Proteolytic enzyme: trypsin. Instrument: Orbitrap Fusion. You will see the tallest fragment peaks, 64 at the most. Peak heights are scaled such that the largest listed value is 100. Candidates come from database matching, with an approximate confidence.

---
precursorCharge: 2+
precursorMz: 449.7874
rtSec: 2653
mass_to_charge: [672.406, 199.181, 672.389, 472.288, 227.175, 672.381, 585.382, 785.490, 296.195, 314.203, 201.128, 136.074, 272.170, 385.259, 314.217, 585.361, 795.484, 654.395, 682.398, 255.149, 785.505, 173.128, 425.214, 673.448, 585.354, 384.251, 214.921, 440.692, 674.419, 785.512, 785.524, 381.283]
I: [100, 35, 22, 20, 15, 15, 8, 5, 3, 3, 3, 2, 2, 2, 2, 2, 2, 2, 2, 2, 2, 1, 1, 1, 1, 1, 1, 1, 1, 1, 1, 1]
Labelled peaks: 199.18 [a2]; 227.18 [b2]; 255.15 [y2-NH3]; 272.17 [y2]; 296.20 [b3-H2O]; 314.20 [b3]; 385.26 [y3]; 472.29 [y4]; 585.38 [y5]; 654.40 [y6-H2O]; 672.41 [y6]; 785.49 [y7]
Peptide call: LLSISLPR
P(correct): 0.99
Formula: C41H75N11O11; Intensity explained: 75%; Measured neutral mass: 897.560 Da; Order not fixed by the main ion series: P7-R8